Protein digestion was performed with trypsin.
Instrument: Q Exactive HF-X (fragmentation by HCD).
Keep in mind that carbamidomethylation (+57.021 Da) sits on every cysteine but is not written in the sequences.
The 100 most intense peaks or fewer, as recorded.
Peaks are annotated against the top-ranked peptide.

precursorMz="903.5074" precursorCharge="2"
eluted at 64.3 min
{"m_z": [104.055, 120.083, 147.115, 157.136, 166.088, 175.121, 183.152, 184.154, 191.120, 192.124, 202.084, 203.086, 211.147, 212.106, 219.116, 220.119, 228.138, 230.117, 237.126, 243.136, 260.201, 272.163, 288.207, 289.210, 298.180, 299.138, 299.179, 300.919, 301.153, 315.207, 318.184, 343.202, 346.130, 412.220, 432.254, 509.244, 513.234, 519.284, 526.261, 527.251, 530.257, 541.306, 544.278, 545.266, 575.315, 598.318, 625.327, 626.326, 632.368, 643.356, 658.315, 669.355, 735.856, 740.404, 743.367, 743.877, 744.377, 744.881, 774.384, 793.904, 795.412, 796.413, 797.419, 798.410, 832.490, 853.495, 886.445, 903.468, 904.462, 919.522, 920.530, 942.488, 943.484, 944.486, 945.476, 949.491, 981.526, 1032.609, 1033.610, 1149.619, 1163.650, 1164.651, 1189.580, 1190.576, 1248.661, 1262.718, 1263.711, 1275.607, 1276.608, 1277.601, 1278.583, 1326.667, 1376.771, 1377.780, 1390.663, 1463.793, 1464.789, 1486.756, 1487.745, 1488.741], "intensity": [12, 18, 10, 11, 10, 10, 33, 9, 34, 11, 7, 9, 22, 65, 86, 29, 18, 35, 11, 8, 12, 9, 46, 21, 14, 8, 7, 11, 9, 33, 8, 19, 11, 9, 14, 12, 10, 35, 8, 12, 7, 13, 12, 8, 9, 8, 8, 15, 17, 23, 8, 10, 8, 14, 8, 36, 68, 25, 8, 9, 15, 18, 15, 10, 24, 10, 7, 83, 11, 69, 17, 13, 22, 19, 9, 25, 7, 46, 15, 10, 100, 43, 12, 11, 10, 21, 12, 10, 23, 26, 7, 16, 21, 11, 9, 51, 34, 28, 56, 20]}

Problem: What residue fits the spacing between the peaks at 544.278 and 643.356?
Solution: The gap comes to 99.078. The residue that fits is valine (V), residue mass 99.068.

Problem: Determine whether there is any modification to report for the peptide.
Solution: No, nothing to report.

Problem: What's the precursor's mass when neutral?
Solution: 1805.000 Da; that is (m/z − 1.00728) times 2.

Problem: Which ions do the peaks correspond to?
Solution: 147.115 is y1 +K | 260.201 is y2 +L | 432.254 is y4 +GD | 519.284 is y5 +S | 632.368 is y6 +L | 832.490 is y8 +SL | 919.522 is y9 +S | 1032.609 is y10 +L | 1163.650 is y11 +M | 1262.718 is y12 +V | 1376.771 is y13 +N | 1463.793 is y14 +S | 230.117 is b3 +ASA | 343.202 is b4 +I | 544.278 is b6 +SN | 643.356 is b7 +V | 774.384 is b8 +M | 212.106 is b3-H2O | 412.220 is b5-H2O | 527.251 is b6-NH3 | 626.326 is b7-NH3 | 315.207 is a4 | 272.163 is SAI internal | 301.153 is SNV internal | 104.055 is imm. M | 920.530 is y9 iso1 | 1033.610 is y10 iso1 | 1164.651 is y11 iso1 | 1263.711 is y12 iso1 | 1377.780 is y13 iso1 | 1464.789 is y14 iso1

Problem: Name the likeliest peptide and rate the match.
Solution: ASAISNVMLSSLLSGDLK
Estimated confidence: 0.90